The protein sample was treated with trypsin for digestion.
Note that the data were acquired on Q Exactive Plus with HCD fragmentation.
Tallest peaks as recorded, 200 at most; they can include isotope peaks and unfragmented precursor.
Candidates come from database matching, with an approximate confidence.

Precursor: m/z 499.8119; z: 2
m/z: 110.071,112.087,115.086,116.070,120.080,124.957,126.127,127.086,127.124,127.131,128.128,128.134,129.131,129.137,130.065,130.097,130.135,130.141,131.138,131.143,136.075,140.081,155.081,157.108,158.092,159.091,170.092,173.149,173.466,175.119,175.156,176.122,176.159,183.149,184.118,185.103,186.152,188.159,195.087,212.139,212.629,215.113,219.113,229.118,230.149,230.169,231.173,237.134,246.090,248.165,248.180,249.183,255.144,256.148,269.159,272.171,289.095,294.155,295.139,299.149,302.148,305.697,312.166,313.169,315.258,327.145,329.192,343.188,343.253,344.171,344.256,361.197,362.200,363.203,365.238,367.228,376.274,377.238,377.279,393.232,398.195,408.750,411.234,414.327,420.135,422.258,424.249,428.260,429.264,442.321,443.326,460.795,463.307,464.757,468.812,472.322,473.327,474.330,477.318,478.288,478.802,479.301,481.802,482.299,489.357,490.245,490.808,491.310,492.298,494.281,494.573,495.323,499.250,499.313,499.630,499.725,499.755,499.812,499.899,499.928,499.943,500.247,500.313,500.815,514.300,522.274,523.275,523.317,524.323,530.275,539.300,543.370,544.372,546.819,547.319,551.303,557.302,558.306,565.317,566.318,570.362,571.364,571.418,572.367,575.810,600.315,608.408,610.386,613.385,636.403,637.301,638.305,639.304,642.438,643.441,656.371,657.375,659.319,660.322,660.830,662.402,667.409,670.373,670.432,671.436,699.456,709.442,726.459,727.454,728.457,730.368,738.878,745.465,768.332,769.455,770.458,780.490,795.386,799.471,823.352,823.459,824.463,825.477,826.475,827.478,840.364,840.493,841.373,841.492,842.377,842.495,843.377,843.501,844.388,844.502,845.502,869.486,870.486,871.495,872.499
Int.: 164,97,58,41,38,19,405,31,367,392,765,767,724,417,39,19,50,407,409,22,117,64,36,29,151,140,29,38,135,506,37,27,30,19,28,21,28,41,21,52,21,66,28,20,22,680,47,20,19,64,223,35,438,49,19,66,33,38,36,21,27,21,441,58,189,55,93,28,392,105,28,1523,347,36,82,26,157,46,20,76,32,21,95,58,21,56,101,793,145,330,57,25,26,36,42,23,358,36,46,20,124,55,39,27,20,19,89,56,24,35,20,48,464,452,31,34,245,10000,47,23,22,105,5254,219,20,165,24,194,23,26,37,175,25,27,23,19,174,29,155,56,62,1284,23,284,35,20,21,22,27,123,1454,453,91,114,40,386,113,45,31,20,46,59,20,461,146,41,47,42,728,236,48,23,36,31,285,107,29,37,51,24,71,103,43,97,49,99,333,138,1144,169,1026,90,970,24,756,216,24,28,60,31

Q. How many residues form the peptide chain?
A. Residues: 7.

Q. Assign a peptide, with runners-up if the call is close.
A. [TMT6plex]-LVEVGPR
Confidence: 99%
Competing matches: none

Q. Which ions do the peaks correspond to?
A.
m/z 175.119: y1
m/z 272.171: y2
m/z 329.192: y3
m/z 428.260: y4
m/z 557.302: y5
m/z 656.371: y6
m/z 343.253: b1
m/z 442.321: b2
m/z 571.364: b3
m/z 670.432: b4
m/z 727.454: b5
m/z 157.108: y1-H2O
m/z 158.092: y1-NH3
m/z 255.144: y2-NH3
m/z 312.166: y3-NH3
m/z 411.234: y4-NH3
m/z 709.442: b5-H2O
m/z 315.258: a1
m/z 414.327: a2
m/z 543.370: a3
m/z 642.438: a4
m/z 699.456: a5
m/z 490.808: p-H2O²⁺
m/z 499.812: p²⁺
m/z 112.087: R-NH3 immonium
m/z 230.169: intact tag
m/z 126.127: reporter
m/z 127.124: reporter
m/z 127.131: reporter
m/z 128.128: reporter
m/z 128.134: reporter
m/z 129.131: reporter
m/z 129.137: reporter
m/z 130.135: reporter
m/z 130.141: reporter
m/z 131.138: reporter
m/z 131.143: reporter
m/z 176.122: y1 13C
m/z 231.173: intact tag 13C
m/z 256.148: y2-NH3 13C
m/z 313.169: y3-NH3 13C
m/z 344.256: b1 13C
m/z 429.264: y4 13C
m/z 443.326: b2 13C
m/z 491.310: p-H2O²⁺ 13C
m/z 544.372: a3 13C
m/z 558.306: y5 13C
m/z 572.367: b3 13C
m/z 643.441: a4 13C
m/z 657.375: y6 13C
m/z 671.436: b4 13C
m/z 728.457: b5 13C

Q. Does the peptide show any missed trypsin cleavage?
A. It has none.

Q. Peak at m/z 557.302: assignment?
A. m/z 557.302 is labelled y5, which refers to the last 5 residues (EVGPR), charge 1+.

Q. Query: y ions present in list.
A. y1, y2, y3, y4, y5 and y6.